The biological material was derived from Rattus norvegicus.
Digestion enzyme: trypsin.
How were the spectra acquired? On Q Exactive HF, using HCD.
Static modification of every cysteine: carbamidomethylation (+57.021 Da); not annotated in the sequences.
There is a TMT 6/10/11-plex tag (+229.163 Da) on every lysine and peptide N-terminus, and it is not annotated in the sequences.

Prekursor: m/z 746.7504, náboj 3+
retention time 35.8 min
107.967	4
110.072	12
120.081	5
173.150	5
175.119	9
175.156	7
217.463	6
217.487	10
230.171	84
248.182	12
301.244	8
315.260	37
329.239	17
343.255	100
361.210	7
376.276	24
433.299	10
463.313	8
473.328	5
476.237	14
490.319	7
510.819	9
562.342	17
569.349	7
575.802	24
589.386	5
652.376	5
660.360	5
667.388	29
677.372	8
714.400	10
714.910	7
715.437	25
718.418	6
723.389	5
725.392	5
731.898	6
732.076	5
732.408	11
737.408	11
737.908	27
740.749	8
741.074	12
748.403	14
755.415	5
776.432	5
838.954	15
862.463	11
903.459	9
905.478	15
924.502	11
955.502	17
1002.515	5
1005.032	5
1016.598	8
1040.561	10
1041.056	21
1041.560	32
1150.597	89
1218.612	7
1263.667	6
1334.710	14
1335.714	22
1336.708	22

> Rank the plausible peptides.
  VWHLVRPTDEVDEGK (confidence 99%)

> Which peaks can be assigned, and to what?
110.07 (imm(H)), 230.17 (tag ion), 301.24 (a1), 329.24 (b1), 376.28 (y1), 433.30 (y2), 510.82 (b6++), 562.34 (y3), 652.38 (b3), 667.39 (b9++), 677.37 (y4), 723.39 (b10-NH3++), 731.90 (b10++), 740.75 (precursor-H2O+++), 741.07 (precursor-NH3+++), 776.43 (y5), 838.95 (b12++), 862.46 (y13++), 903.46 (b13++), 905.48 (y6), 955.50 (y14++), 1218.61 (y9)
Another precursor seems to contribute: IPEGEAGFSK (2+, m/z 746.93): 569.35 (b3), 755.42 (b5), 924.50 (y7), 1150.60 (y9)